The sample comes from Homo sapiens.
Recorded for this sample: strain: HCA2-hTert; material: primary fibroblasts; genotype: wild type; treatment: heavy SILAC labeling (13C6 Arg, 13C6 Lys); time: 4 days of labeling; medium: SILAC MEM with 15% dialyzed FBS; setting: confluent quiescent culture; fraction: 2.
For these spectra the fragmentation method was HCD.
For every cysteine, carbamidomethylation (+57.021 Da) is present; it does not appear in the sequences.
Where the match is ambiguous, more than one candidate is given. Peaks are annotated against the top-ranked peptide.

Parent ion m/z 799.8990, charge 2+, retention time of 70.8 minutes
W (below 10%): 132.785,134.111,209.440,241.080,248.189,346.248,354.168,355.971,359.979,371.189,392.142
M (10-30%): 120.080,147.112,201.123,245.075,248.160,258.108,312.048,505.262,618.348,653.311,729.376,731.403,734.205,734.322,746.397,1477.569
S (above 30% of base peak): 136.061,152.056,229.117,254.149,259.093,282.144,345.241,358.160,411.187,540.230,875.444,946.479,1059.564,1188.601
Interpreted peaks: 147.112 (y1), 201.123 (int VE-CO), 229.117 (int VE), 241.080 (int EE-H2O), 248.160 (y2), 254.149 (a3), 258.108 (int EQ), 259.093 (int EE), 282.144 (b3), 358.160 (int VEE), 371.189 (int EQL), 411.187 (b4), 505.262 (y4), 540.230 (b5), 618.348 (y5), 653.311 (b6), 729.376 (y6-NH3), 746.397 (y6), 875.444 (y7), 946.479 (y8), 1059.564 (y9), 1188.601 (y10)
Suggested sequence: (pyro)-QAVEELAEQLEQTK, almost certain
Modifications: cyclisation to pyroglutamate on the N-terminus; Molecular formula: C68H111N17O27; Error: -0.1 ppm